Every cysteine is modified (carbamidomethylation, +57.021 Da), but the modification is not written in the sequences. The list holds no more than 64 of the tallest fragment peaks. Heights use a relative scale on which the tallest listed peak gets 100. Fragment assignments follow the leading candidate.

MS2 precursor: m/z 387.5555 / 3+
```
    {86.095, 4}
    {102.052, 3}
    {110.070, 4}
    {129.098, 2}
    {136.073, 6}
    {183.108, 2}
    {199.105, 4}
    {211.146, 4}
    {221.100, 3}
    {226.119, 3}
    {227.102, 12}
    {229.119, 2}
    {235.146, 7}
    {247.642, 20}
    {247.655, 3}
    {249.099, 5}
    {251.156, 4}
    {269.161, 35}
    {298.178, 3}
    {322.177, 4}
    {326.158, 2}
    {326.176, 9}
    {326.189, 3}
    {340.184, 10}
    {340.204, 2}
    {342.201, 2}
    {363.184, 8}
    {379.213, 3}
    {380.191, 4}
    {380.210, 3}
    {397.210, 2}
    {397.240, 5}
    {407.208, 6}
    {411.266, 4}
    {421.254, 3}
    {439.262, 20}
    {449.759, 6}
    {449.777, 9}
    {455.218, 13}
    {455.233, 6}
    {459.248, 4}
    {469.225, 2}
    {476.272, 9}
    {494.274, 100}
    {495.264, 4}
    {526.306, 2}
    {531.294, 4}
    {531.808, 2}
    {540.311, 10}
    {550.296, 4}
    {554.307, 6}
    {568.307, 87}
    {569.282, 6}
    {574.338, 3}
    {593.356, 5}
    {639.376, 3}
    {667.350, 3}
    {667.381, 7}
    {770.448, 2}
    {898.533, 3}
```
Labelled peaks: 86.095 [immonium L/I] | 110.070 [immonium H] | 211.146 [b2] | 226.119 [internal PQ] | 227.102 [internal PE] | 229.119 [internal EV] | 247.642 [y4++] | 269.161 [y2] | 322.177 [b3-H2O] | 326.176 [internal PEV] | 340.184 [b3] | 379.213 [y3-H2O] | 380.191 [y3-NH3] | 411.266 [a4] | 421.254 [b4-H2O] | 439.262 [b4] | 455.218 [internal PEVE] | 494.274 [y4] | 540.311 [a5] | 550.296 [b5-H2O] | 568.307 [b5] | 593.356 [y5] | 639.376 [a6] | 667.381 [b6]
Match: LPEVEVPQHL [almost certain]
PTMs: none | Explained intensity: 71% | Cleavages seen: 6 of 9 | Protein: Nucleobindin-1 (NUCB1, Q02818) | Protein's organism: Homo sapiens

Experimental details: Taxon: Homo sapiens. Raw data were re-searched with three search engines and a combined score under target-decoy FDR control. Runs are repeated analyses of the same fibroblast line, with no experimental groups. The sample was digested using trypsin. The data come from TripleTOF 5600.